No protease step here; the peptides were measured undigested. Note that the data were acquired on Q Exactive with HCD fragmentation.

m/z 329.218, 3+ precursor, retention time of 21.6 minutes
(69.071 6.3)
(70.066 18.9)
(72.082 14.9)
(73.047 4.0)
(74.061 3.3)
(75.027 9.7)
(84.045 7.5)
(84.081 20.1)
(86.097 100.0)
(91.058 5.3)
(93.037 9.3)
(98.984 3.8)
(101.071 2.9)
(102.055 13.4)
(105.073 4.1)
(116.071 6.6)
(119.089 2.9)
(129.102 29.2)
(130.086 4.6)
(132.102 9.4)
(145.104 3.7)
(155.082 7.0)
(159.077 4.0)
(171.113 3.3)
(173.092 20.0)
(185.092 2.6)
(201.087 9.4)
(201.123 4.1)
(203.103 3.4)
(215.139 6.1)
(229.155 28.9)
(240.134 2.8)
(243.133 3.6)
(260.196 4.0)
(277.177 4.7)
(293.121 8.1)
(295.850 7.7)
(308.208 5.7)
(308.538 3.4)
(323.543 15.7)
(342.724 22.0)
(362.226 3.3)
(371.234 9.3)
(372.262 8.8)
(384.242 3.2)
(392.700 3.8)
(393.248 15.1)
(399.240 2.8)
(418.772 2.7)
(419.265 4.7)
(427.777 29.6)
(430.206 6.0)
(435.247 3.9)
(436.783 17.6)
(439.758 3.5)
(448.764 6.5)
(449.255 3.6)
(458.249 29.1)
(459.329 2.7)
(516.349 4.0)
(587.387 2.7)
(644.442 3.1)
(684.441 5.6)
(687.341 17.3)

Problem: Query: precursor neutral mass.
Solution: A neutral mass of 984.632 Da follows from (m/z − 1.00728) × 3.

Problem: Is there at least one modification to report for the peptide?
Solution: None to report.

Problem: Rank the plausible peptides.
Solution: IEVKKKQL
How sure: 0.98

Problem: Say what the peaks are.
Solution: imm(V) at 72.082; imm(E-H2O) at 84.045; imm(K-NH3) at 84.081; imm(L/I) at 86.097; imm(Q) at 101.071; imm(E) at 102.055; y1 at 132.102; a2 at 215.139; b2 at 243.133; precursor-NH3+++ at 323.543; y3-NH3 at 371.234; y6++ at 372.262; b7-H2O++ at 418.772; b7-NH3++ at 419.265; b7++ at 427.777; y7++ at 436.783; y4 at 516.349; y5 at 644.442

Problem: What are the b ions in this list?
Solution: b2 and b7.